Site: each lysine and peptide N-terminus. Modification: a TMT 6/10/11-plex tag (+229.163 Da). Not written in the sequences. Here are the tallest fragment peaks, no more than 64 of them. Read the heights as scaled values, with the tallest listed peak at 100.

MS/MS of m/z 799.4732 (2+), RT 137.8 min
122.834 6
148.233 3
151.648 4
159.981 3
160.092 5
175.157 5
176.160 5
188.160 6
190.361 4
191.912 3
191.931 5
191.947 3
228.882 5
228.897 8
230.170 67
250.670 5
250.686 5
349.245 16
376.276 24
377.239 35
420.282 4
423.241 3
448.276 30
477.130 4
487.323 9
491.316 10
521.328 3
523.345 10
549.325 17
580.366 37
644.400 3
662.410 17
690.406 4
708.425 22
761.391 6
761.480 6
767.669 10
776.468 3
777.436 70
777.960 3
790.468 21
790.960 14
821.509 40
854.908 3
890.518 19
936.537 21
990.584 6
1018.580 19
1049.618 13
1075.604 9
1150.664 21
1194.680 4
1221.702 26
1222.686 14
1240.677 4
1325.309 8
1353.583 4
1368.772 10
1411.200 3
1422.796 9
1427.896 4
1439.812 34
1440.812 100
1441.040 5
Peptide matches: {"FATLDLQGFK": "secure, 99%"}
Modifications: only the fixed ones
Monoisotopic mass: 1596.9281 Da
Backbone bonds with an ion: 9 of 9
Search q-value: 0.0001
Source protein: UDP-N-acetylglucosamine--N-acetylmuramyl-(pentapeptide) pyrophosphoryl-undecaprenol N-acetylglucosamine transferase (murG, A0A7Y7QE10)
Observed mass: 1596.932 Da
Fragment assignments:
376.276,y1
523.345,y2
580.366,y3
708.425,y4
821.509,y5
936.537,y6
1049.618,y7
1150.664,y8
1221.702,y9
377.239,b1
448.276,b2
549.325,b3
662.410,b4
777.436,b5
890.518,b6
1018.580,b7
1075.604,b8
644.400,b4-H2O
349.245,a1
420.282,a2
521.328,a3
990.584,a7
790.468,precursor-H2O++
790.960,precursor-NH3++
230.170,intact tag

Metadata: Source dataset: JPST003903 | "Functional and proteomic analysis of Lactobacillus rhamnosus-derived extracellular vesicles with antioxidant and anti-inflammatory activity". The analysed material came from Lacticaseibacillus rhamnosus. The study compares the proteomes of naturally secreted extracellular vesicles (EVs) and artificially generated cell-derived vesicles (CDVs) from a water kefir isolate of Lactobacillus rhamnosus. The vesicle types were also compared in antioxidant and anti-inflammatory cell assays. Six samples were TMT 6-plex labelled and pooled into one LC-MS/MS run. The sample: strain: BS-Pro-8 (KCTC 15876BP); material: bacterial vesicles (extracellular vesicles and cell-derived vesicles, pooled); method: TMT 6-plex, nano-LC C18, Orbitrap Exploris 480; tmt channels: extracellular vesicles and cell-derived vesicles. Proteolytic enzyme: trypsin. The data were collected using HCD fragmentation.